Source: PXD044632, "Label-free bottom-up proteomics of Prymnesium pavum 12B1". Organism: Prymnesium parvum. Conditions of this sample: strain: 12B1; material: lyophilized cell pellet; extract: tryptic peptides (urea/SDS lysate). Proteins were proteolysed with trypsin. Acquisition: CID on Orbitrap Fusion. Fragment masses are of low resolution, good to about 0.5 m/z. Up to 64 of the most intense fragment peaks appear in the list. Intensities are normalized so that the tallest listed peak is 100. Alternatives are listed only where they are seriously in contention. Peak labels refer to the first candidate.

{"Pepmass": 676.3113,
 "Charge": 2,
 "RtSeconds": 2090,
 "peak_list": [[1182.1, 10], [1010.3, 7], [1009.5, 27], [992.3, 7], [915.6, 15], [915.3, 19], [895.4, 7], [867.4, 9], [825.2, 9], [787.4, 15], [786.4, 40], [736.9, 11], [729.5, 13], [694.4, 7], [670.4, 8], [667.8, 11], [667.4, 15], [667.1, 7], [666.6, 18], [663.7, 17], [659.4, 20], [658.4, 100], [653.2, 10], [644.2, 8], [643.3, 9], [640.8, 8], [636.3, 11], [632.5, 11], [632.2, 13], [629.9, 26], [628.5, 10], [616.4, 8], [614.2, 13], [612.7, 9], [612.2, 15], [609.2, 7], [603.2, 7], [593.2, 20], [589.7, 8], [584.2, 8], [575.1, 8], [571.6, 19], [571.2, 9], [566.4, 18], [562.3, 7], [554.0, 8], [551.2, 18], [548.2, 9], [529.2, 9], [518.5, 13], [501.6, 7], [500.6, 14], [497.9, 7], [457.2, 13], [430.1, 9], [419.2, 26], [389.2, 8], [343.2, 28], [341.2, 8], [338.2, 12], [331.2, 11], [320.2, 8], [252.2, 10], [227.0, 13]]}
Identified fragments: 658.4: y6, 786.4: y8, 343.2: y3, 1009.5: b10, 419.2: b4-H2O, 659.4: y6 13C, 915.3: y9, 571.6: y5, 566.4: b5, 787.4: y8 13C, 729.5: y7, 457.2: y4, 338.2: b3, 548.2: b5-H2O, 320.2: b3-H2O, 895.4: b9, 992.3: b10-NH3, 694.4: b7, 1010.3: b10 13C
Shortlist:
* SYSVEGASNNPAR	almost certain, 99%
Molecular formula: C55H86N18O22
Calculated monoisotopic mass: 1350.6164 Da
Mass error: -6.2 ppm
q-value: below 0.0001
Taxon: Prymnesium parvum
Neutral mass: 1350.608 Da
Order not fixed by the main ion series: S1-S3, P11-R13